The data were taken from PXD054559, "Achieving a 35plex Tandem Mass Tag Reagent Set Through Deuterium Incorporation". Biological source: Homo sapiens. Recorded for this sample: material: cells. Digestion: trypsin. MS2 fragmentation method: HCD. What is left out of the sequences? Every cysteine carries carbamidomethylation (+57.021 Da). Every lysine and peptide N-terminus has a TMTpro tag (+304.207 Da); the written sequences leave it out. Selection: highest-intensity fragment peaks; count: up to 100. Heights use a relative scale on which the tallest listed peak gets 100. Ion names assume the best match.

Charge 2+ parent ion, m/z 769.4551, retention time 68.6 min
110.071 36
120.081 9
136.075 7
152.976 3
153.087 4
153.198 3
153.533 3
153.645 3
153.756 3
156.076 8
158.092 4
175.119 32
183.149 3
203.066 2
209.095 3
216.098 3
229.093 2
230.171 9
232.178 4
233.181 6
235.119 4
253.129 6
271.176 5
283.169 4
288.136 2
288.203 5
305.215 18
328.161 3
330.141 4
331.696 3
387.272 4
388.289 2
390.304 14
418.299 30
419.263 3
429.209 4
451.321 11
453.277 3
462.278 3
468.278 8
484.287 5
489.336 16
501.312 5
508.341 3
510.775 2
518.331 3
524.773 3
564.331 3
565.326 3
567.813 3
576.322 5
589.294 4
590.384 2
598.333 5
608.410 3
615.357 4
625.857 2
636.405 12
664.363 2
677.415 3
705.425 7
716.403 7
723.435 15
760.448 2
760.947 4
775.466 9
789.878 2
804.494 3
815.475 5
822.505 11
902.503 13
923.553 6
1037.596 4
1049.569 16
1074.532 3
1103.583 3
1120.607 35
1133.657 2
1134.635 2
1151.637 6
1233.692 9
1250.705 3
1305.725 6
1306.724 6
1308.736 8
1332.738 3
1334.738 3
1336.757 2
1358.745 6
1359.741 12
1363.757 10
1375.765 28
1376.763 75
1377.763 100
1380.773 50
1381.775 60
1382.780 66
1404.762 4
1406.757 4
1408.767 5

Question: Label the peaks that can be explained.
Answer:
175.12,y1+ +R
288.20,y2+ +I
387.27,y3+ +V
501.31,y4+ +N
615.36,y5+ +N
716.40,y6+ +T
815.48,y7+ +V
902.50,y8+ +S
1049.57,y9+ +F
1120.61,y10+ +A
418.30,b1+ +L
489.34,b2+ +A
636.41,b3+ +F
723.44,b4+ +S
822.51,b5+ +V
923.55,b6+ +T
1037.60,b7+ +N
1151.64,b8+ +N
1250.71,b9+ +V
158.09,y1-NH3+
271.18,y2-NH3+
484.29,y4-NH3+
598.33,y5-NH3+
1103.58,y10-NH3+
705.43,b4-H2O+
804.49,b5-H2O+
1233.69,b9-NH3+
390.30,a1+
608.41,a3+
760.45,precursor-H2O++
760.95,precursor-NH3++
328.16,int NNV
330.14,int TNN
429.21,int VTNN
120.08,imm. F
305.22,whole tag

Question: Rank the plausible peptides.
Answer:
1. LAFSVTNNVIR, 0.99